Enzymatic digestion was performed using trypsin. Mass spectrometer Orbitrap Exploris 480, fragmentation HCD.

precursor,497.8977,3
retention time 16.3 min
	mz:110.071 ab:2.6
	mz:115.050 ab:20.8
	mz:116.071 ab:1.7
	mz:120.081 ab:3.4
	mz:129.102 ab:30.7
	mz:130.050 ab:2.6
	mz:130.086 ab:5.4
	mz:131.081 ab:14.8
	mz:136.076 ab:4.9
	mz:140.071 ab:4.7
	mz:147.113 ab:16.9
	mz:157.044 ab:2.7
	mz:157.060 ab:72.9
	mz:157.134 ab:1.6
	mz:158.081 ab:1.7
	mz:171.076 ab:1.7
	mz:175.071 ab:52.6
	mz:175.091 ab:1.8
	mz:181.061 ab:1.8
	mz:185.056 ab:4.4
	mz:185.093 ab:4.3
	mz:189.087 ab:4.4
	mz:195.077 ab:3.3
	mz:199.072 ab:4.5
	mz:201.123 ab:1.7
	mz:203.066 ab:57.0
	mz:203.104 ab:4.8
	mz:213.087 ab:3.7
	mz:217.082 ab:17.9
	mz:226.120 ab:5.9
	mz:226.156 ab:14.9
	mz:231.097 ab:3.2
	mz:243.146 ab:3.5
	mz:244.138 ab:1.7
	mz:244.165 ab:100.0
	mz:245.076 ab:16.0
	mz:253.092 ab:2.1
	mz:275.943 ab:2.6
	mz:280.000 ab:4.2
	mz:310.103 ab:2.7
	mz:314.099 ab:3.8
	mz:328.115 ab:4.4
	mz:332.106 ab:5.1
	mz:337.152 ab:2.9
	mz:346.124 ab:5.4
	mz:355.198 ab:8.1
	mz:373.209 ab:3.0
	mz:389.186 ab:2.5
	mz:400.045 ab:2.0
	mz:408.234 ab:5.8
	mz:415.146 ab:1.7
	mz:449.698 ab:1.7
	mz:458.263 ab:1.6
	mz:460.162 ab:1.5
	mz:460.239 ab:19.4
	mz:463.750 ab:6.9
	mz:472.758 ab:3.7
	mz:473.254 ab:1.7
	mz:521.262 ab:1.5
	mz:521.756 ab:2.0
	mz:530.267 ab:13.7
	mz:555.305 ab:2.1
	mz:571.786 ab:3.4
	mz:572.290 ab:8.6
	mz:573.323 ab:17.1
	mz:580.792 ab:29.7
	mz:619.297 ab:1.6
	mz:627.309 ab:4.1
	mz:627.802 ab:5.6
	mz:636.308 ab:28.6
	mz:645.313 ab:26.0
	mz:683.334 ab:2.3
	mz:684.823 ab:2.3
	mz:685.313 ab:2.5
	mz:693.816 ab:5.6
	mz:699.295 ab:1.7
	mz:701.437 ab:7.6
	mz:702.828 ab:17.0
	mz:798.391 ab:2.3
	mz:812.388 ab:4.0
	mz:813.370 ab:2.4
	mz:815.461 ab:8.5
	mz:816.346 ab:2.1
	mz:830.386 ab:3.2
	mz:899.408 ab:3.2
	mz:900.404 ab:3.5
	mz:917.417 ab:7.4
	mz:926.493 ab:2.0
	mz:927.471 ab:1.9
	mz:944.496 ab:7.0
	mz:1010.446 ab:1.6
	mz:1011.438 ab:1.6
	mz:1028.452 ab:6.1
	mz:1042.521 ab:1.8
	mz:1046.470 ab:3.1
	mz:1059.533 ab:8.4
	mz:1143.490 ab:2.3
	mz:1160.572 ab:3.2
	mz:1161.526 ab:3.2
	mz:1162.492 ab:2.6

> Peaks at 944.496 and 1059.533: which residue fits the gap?
A residue mass of 115.027, that of aspartate (D), matches the observed gap of 115.037.

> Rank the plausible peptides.
  ESDTDDKQPTDLK [99%]

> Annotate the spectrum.
y1-H2O: 129.102
y1-NH3: 130.086
y1: 147.113
a2: 189.087
b2-H2O: 199.072
b2: 217.082
b3-H2O: 314.099
b3: 332.106
b4-H2O: 415.146
y4-H2O: 458.263
y8-H2O++: 463.750
y8++: 472.758
y9-H2O++: 521.262
y9-NH3++: 521.756
y9++: 530.267
y5-H2O: 555.305
y10-H2O++: 571.786
y5: 573.323
y10++: 580.792
y8-H2O: 926.493
y8-NH3: 927.471
y8: 944.496
y9: 1059.533
y10: 1160.572

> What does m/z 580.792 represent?
m/z 580.792 is y10++: the last 10 residues (TDDKQPTDLK), charge 2+.

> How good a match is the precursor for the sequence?
Theoretical m/z 497.8985; mass error -1.6 ppm.